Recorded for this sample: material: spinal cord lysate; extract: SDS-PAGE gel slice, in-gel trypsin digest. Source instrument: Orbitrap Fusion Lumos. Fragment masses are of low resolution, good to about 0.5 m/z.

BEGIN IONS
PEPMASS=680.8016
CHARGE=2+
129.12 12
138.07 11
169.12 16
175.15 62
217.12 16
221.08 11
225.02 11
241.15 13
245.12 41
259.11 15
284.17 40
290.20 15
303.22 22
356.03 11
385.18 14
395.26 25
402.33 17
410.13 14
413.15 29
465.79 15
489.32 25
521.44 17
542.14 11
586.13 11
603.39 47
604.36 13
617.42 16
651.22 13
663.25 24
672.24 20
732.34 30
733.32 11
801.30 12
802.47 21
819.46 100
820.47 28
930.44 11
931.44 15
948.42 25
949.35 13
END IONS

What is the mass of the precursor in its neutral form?
The value is 1359.589 Da, the product of (m/z − 1.00728) and 2.

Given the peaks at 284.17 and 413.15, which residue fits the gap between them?
Taking the difference yields 128.98, in agreement with glutamate (E), residue mass 129.04.

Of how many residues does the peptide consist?
Number of residues: 12.

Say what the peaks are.
175.15 y1, 303.22 y2, 402.33 y3, 489.32 y4, 603.39 y5, 732.34 y6, 819.46 y7, 948.42 y8, 169.12 b2, 284.17 b3, 413.15 b4, 542.14 b5, 802.47 y7-NH3, 930.44 y8-H2O, 385.18 a4, 604.36 y5 iso1, 733.32 y6 iso1, 820.47 y7 iso1, 949.35 y8 iso1

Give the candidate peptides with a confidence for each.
{"(-17.03)-QGDEESENSVKR": 0.99}